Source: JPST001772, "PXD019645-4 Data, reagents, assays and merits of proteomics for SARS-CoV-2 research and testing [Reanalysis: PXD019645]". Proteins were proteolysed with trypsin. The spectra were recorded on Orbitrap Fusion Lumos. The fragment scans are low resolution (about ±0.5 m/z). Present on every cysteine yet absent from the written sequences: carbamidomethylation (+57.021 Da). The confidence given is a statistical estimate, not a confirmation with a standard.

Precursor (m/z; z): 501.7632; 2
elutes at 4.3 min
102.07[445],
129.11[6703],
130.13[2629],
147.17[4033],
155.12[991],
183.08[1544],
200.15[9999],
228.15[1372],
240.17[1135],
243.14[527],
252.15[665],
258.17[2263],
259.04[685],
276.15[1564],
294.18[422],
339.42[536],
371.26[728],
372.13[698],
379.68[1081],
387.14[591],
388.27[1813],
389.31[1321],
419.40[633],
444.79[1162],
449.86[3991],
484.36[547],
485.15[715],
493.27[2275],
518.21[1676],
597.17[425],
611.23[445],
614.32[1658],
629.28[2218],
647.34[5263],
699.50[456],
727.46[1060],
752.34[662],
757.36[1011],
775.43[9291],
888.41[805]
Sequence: RAQEELEK
How sure: 99%
Other possibilities: -
PTMs: none; Molecular formula: C41H71N13O16; Monoisotopic mass: 1001.5142 Da; Explained intensity: 71%; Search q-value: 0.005; Precursor neutral mass: 1001.512 Da; Residues whose order the peaks leave open: R1-A2
Peak annotations:
- 147.17: y1
- 276.15: y2
- 389.31: y3
- 518.21: y4
- 647.34: y5
- 775.43: y6
- 388.27: y6++
- 228.15: b2
- 485.15: b4
- 243.14: b4++
- 614.32: b5
- 727.46: b6
- 258.17: y2-H2O
- 371.26: y3-H2O
- 629.28: y5-H2O
- 757.36: y6-H2O
- 597.17: b5-NH3
- 129.11: a1
- 200.15: a2
- 699.50: a6